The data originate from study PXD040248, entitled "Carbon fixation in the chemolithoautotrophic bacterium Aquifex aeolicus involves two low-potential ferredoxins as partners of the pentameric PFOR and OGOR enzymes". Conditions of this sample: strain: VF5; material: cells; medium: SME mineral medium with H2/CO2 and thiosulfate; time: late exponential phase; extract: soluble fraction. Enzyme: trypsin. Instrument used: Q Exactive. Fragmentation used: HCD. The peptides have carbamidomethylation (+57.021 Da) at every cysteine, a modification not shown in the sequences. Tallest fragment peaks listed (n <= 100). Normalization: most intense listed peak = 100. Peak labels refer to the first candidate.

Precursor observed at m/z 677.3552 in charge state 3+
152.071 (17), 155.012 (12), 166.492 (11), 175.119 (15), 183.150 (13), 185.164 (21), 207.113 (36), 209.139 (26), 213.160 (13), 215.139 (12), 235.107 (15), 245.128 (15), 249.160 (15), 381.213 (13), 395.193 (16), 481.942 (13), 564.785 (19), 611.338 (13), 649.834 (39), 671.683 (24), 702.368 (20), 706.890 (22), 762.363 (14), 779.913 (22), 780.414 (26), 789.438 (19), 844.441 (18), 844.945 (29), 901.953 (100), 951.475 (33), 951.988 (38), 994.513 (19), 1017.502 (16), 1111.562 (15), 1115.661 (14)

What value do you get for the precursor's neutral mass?
From (m/z − 1.00728) × 3 we get 2029.044 Da.

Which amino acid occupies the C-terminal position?
R, arginine.

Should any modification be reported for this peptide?
None.

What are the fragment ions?
y15++ at 901.953, y11++ at 649.834, y16++ at 951.475, y14++ M+1 at 844.945, y13++ M+1 at 780.414, precursor-NH3+++ at 671.683, y13++ at 779.913, y9++ at 564.785, y14++ at 844.441, y6++ at 395.193, y1 at 175.119

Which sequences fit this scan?
1) KVDEFLGLPLEEAERER 0.99

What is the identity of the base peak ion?
Identity of m/z 901.953: y15++ - the last 15 residues (DEFLGLPLEEAERER), charge 2+.